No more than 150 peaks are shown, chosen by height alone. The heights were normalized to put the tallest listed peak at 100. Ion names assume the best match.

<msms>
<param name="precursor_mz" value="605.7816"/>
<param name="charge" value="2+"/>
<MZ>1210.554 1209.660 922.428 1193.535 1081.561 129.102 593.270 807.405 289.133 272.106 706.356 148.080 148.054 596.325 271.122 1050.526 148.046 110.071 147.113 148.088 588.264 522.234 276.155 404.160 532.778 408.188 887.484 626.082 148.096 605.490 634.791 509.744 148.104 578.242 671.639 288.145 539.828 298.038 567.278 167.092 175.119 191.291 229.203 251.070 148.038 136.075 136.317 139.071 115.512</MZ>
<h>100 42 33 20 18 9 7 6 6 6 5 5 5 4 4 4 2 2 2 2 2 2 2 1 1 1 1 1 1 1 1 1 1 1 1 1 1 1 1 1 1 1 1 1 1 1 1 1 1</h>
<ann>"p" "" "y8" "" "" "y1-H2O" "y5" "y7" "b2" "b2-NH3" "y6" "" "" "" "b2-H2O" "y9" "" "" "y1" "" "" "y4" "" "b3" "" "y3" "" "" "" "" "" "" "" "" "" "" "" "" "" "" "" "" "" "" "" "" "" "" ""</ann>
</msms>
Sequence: C[Carbamidomethyl]KDTLANC[Carbamidomethyl]TK, probability 99%
Modifications: carbamidomethylation on C1 and carbamidomethylation on C8; Error: +0.4 ppm; Explained intensity: 60%; Protein match: Rho guanine nucleotide exchange factor 2 (ARHGEF2, Q92974); Location: 79-88; Stretches of unproven order: C8-T9

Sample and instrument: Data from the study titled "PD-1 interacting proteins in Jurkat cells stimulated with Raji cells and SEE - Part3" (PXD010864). Derived from Homo sapiens. Conditions of this sample: strain: Jurkat T cells with Raji B cells; material: cell lysate; extract: Strep-Tactin affinity purification of PD-1 complexes. The protease here was trypsin. Note that the instrument was Orbitrap Fusion Lumos. Fragments with a clear isotope pattern were recalculated as singly charged ions.